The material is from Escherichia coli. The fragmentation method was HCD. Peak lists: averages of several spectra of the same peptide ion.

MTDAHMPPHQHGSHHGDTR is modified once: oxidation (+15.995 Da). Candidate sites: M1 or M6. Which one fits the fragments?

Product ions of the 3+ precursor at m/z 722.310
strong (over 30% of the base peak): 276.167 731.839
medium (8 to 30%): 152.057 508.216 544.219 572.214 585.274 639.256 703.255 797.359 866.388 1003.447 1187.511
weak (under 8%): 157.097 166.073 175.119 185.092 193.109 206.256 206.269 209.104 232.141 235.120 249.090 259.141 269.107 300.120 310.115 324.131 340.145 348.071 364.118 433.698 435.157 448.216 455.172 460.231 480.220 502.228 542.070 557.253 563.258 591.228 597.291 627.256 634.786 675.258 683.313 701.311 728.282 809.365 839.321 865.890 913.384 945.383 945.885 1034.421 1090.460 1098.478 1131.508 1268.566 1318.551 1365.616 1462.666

There is a fit between b_2 at 249.090, b_5 at 572.214 and y_14²⁺ at 797.359 and M1, and none between b_2 at 249.090, b_5 at 572.214 and y_14²⁺ at 797.359 and M6. M1 is the modified position, so the peptide reads M(ox)TDAHMPPHQHGSHHGDTR.

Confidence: 99%
Peak annotations: [(175.119, "y_1"), (185.092, "b_2-CH4SO"), (209.104, "internal AH"), (235.120, "internal PH"), (249.090, "b_2"), (259.141, "y_2-NH3"), (269.107, "internal HM"), (276.167, "y_2"), (300.120, "b_3-CH4SO"), (310.115, "internal HGD"), (324.131, "internal DAH"), (340.145, "internal AHM"), (364.118, "b_3"), (433.698, "y_8²⁺"), (435.157, "b_4"), (448.216, "y_4"), (455.172, "internal DAHM"), (460.231, "internal PPHQ"), (502.228, "y_9²⁺"), (508.216, "b_5-CH4SO"), (544.219, "a_5"), (557.253, "y_10-H2O²⁺"), (572.214, "b_5"), (585.274, "y_5"), (597.291, "internal PPHQH"), (634.786, "y_11²⁺"), (639.256, "b_6-CH4SO"), (675.258, "a_6"), (683.313, "y_12²⁺"), (703.255, "b_6"), (731.839, "y_13²⁺"), (797.359, "y_14²⁺"), (809.365, "y_7"), (865.890, "y_15²⁺"), (866.388, "y_8"), (945.383, "b_17²⁺"), (945.885, "b_17²⁺ iso1"), (1003.447, "y_9"), (1034.421, "b_9"), (1098.478, "b_10-CH4SO"), (1131.508, "y_10"), (1268.566, "y_11"), (1365.616, "y_12"), (1462.666, "y_13")]